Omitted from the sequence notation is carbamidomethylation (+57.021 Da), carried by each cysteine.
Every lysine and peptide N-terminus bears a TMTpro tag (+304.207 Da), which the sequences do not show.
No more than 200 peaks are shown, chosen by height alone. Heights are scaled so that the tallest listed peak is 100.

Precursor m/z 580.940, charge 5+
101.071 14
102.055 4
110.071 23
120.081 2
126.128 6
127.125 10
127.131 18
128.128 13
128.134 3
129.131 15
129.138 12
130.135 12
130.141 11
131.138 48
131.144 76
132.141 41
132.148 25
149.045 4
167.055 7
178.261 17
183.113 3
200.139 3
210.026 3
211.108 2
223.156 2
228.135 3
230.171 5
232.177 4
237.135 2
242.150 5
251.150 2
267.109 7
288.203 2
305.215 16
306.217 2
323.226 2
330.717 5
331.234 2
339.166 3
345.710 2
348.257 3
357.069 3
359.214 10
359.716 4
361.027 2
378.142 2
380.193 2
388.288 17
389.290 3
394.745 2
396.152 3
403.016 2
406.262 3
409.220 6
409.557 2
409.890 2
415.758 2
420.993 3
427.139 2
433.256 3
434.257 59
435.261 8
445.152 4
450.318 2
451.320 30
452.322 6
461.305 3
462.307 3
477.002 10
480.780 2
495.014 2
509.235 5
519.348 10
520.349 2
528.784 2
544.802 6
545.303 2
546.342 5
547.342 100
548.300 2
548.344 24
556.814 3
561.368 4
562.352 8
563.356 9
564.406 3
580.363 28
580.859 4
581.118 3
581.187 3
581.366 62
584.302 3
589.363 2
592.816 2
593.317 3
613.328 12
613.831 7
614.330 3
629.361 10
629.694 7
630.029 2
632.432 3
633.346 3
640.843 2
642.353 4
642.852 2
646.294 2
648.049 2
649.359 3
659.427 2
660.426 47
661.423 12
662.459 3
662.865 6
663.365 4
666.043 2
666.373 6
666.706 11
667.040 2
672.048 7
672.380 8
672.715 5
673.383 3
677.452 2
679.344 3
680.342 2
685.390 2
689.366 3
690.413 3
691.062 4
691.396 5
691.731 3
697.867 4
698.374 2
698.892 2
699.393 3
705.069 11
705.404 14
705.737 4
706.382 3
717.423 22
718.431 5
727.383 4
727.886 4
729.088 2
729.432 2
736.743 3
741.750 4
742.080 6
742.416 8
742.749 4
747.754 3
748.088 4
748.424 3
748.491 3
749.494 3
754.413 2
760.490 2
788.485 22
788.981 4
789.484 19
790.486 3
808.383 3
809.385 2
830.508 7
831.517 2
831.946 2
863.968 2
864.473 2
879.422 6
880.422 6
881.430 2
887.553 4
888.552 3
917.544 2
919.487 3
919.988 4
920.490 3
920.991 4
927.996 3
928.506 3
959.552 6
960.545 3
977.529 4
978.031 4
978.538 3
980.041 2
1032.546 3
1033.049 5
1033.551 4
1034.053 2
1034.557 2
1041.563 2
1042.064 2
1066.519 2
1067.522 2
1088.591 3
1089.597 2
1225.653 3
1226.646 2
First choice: EIIQVQKEVHEELHEK
Reliability: very high
Molecular formula: C111[13C]21H217N27[15N]6O38
Theoretical neutral mass: 2899.6589 Da
Intensity explained: 68%
Protein match: Titin (Ttn, A2ASS6)
Protein positions: 10035-10050
Neutral mass: 2899.664 Da
Fragment assignments: 451.320 y1, 717.423 y3, 359.214 y3++, 830.508 y4, 415.758 y4++, 959.552 y5, 1088.591 y6, 544.802 y6++, 1225.653 y7, 613.328 y7++, 409.220 y7+++, 662.865 y8++, 727.383 y9++, 629.361 y10+++, 672.048 y11+++, 705.069 y12+++, 747.754 y13+++, 434.257 b1, 547.342 b2, 660.426 b3, 788.485 b4, 887.553 b5, 648.049 b11+++, 691.062 b12+++, 562.352 y2-H2O, 406.262 a1, 519.348 a2, 632.432 a3, 760.490 a4, 200.139 int QV-CO, 223.156 int LH-CO, 228.135 int QV, 237.135 int VH, 242.150 int IQ, 251.150 int LH, 267.109 int HE, 378.142 int HEE-H2O, 380.193 int ELH, 396.152 int HEE, 509.235 int HEEL, 561.368 int QK, 661.423 int KEV, 690.413 int QKE, 789.484 int VQKE, 101.071 imm(Q), 102.055 imm(E), 110.071 imm(H), 305.215 whole tag, 126.128 tag reporter, 127.125 tag reporter, 127.131 tag reporter, 128.128 tag reporter, 128.134 tag reporter, 129.131 tag reporter, 129.138 tag reporter, 130.135 tag reporter, 130.141 tag reporter, 131.138 tag reporter, 131.144 tag reporter, 132.141 tag reporter, 132.148 tag reporter, 306.217 whole tag 13C, 359.716 y3++ 13C, 409.557 y7+++ 13C, 409.890 y7+++ 13C2, 435.261 b1 13C, 452.322 y1 13C, 520.349 a2 13C, 545.303 y6++ 13C, 548.344 b2 13C, 613.831 y7++ 13C, 614.330 y7++ 13C2, 629.694 y10+++ 13C, 630.029 y10+++ 13C2, 663.365 y8++ 13C, 672.380 y11+++ 13C, 672.715 y11+++ 13C2, 691.396 b12+++ 13C, 691.731 b12+++ 13C2, 705.404 y12+++ 13C, 705.737 y12+++ 13C2, 718.431 y3 13C, 727.886 y9++ 13C, 748.088 y13+++ 13C, 748.424 y13+++ 13C2, 790.486 int VQKE 13C, 831.517 y4 13C, 888.552 b5 13C, 1089.597 y6 13C, 1226.646 y7 13C
Probable second peptide in the scan: ENMEAISPLK, 3+, precursor 580.67. Ions: 548.300 b2, 564.406 y2, 679.344 b3, 748.491 y4, 808.383 b4, 879.422 b5

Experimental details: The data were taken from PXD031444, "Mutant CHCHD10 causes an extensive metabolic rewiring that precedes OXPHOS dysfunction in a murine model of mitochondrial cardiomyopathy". The origin of the sample is Mus musculus. Experimental condition: material: heart. The protease used was trypsin. Instrument: Orbitrap Fusion Lumos (fragmentation by HCD).